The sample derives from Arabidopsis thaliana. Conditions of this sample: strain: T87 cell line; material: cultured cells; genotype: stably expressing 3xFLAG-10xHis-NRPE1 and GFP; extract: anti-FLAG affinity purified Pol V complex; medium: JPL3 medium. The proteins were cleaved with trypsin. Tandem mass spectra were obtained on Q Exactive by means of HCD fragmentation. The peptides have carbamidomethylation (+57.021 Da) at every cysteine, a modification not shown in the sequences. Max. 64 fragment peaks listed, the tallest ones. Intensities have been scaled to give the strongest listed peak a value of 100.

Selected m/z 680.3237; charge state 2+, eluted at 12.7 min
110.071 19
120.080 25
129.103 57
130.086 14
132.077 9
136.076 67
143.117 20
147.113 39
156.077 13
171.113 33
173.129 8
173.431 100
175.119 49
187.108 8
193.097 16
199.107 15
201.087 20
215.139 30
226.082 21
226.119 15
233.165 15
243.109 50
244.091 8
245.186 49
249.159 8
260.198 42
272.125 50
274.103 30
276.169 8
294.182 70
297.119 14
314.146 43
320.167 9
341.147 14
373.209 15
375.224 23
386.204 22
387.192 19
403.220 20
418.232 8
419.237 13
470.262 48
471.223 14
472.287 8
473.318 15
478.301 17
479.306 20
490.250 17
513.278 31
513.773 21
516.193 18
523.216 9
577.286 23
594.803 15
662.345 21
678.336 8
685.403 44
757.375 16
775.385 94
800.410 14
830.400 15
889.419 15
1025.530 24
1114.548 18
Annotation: y1 +K (147.11) | y2 +L (260.20) | y3 +D (375.22) | y4 +N[Deamidated] (490.25) | y5 +S (577.29) | y6 +T (678.34) | y7 +P (775.39) | y8 +N (889.42) | b2 +LG (171.11) | b5 +GNE (471.22) | y1-H2O (129.10) | y1-NH3 (130.09) | y7-H2O (757.38) | a2 (143.12) | ENP internal (341.15) | PTSN[Deamidated]D internal (516.19)
Call: LGGNENPTSN[Deamidated]DLK
ID confidence: very strong
PTMs: deamidation on N10; Mass error: +1.1 ppm; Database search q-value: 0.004; Precursor neutral mass: 1358.633 Da